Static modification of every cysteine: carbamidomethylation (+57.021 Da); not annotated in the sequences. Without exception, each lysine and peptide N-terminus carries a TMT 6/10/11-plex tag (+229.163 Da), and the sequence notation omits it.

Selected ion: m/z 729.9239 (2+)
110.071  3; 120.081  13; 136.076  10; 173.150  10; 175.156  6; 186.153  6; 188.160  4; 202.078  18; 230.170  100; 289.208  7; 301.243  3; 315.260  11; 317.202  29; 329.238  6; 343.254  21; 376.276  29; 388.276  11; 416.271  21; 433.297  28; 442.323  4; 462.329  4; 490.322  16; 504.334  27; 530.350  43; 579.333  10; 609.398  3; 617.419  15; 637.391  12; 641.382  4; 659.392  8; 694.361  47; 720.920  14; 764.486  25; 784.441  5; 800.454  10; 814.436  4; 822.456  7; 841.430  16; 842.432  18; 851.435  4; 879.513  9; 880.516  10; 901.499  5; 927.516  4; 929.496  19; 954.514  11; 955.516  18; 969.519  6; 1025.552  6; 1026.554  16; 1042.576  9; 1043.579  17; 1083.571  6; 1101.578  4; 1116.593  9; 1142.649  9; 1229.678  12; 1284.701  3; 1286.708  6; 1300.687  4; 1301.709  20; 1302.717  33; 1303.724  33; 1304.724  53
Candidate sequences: {"LFFYEPGK": "99%"}
Formula: C67[13C]8H109N11[15N]2O16; Precursor error: +0.6 ppm; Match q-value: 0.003; Neutral mass: 1457.833 Da; Termini: one end was not made by the enzyme; Order taken from the database: none
Annotation: {"y1": 376.276, "y2": 433.297, "y3": 530.350, "y4": 659.392, "y5": 822.456, "y6": 969.519, "y7": 1116.593, "b1": 343.254, "b2": 490.322, "b3": 637.391, "b4": 800.454, "b5": 929.496, "b6": 1026.554, "b7": 1083.571, "y2-NH3": 416.271, "y4-H2O": 641.382, "a1": 315.260, "a2": 462.329, "a3": 609.398, "a5": 901.499, "precursor-H2O++": 720.920, "imm. F": 120.081, "imm. Y": 136.076, "whole tag": 230.170}

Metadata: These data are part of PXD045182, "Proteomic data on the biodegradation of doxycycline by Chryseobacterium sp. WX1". The sample originates from Chryseobacterium sp. P567. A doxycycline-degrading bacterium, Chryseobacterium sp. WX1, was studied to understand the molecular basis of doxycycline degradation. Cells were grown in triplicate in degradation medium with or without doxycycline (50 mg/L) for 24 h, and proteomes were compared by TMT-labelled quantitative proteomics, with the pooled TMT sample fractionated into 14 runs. Conditions of this sample: strain: WX1; material: cells; time: 24 h; medium: doxycycline degradation medium. Digestion protease: trypsin. For these measurements the instrument was Orbitrap Exploris 480 and fragmentation was done by HCD.